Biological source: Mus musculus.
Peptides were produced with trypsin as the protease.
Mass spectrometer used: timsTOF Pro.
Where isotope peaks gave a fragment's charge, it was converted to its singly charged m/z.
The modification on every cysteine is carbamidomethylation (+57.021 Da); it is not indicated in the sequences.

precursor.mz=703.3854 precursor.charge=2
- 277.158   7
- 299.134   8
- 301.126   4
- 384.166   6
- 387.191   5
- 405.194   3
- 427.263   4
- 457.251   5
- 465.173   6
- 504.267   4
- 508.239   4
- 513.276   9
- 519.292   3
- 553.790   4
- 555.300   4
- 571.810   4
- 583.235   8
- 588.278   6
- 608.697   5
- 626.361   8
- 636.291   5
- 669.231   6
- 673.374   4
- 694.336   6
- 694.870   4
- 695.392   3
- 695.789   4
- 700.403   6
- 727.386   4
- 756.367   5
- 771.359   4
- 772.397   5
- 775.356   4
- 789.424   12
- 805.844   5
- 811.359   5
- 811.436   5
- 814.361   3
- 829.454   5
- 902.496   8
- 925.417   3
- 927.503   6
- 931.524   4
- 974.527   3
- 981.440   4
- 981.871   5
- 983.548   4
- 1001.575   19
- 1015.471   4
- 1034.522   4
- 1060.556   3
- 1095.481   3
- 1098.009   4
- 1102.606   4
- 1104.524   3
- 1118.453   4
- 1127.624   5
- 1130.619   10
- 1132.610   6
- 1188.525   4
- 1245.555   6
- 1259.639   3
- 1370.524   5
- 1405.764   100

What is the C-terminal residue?
The residue is lysine (K).

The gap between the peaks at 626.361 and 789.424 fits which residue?
Observed difference: 163.063. Matching residue: tyrosine (Y). Residue mass: 163.063.

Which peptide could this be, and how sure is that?
RLENLYLVEEK
Est. probability: 99%

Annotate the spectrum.
1405.764 [prec], 1001.575 [b8], 789.424 [b6], 1130.619 [b9], 513.276 [b4], 626.361 [b5], 387.191 [y3-H2O], 772.397 [b6-NH3], 504.267 [y4], 694.870 [prec-NH3 2+], 405.194 [y3]

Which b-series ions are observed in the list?
b4, b5, b6, b8 and b9.

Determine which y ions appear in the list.
y3 and y4.

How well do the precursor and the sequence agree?
The expected m/z is 703.3879, making the error -3.6 ppm.